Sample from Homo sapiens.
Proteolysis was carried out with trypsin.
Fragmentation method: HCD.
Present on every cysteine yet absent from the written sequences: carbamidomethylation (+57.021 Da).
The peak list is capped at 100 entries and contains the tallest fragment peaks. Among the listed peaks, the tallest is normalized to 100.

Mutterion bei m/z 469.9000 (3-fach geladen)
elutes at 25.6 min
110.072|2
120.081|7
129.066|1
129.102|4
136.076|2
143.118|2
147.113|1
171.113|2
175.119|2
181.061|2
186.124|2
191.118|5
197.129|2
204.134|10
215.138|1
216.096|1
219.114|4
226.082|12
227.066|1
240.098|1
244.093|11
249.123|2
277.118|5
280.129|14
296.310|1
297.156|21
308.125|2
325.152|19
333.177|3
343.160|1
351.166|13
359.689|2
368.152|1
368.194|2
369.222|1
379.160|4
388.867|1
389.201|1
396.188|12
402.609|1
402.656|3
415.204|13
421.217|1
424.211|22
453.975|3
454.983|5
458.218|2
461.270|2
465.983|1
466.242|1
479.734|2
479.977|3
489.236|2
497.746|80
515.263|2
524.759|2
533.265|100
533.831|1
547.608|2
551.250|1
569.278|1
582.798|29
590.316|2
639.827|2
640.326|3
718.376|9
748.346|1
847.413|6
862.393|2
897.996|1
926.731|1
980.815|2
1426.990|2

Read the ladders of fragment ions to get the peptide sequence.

A precursor at m/z 469.9000 with charge 3+ means a neutral mass of 1406.678 Da.

y series | from C-terminus | start H2O + H+ (19.018):
y1 147.113: +128.095 = K
y2 204.134: +57.021 = G
y3 333.177: +129.043 = E
y4 461.270: +128.093 = K
y5 590.316: +129.046 = E
y6 718.376: +128.060 = Q
y7 847.413: +129.037 = E
Mass difference, last y ion to MH+: 560.27 = a gap of unknown composition

Beginning at a proton (1.007), read the b ions from the N-terminus:
b2 244.093: +243.086 = a gap consistent with D + Q, or E + N, or G + W
b3 343.160: +99.067 = V

Joining the ladders at b 343.160 and y 847.413: 218.12 = a gap consistent with A + F

These steps get as far as {243.086}V{218.12}EQEKEGK, leaving the gaps open.

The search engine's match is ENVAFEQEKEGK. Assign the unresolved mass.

Gap 243.086 -> EN (243.086)
Gap 218.12 -> AF (218.106)
The peptide's calculated mass is 1406.668 Da.

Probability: 90%
Annotated peaks: 147.113 -> y1 | 204.134 -> y2 | 333.177 -> y3 | 461.270 -> y4 | 590.316 -> y5 | 718.376 -> y6 | 359.689 -> y6^2 | 847.413 -> y7 | 424.211 -> y7^2 | 497.746 -> y8^2 | 533.265 -> y9^2 | 582.798 -> y10^2 | 388.867 -> y10^3 | 639.827 -> y11^2 | 244.093 -> b2 | 343.160 -> b3 | 129.102 -> y1-H2O | 186.124 -> y2-H2O | 415.204 -> y7-H2O^2 | 489.236 -> y8-NH3^2 | 226.082 -> b2-H2O | 227.066 -> b2-NH3 | 325.152 -> b3-H2O | 396.188 -> b4-H2O | 216.096 -> a2 | 143.118 -> internal-VA-CO | 171.113 -> internal-VA | 191.118 -> internal-AF-CO | 219.114 -> internal-AF | 249.123 -> internal-FE-CO | 277.118 -> internal-FE | 120.081 -> Imm-F | 389.201 -> y10^3 M+1 | 640.326 -> y11^2 M+1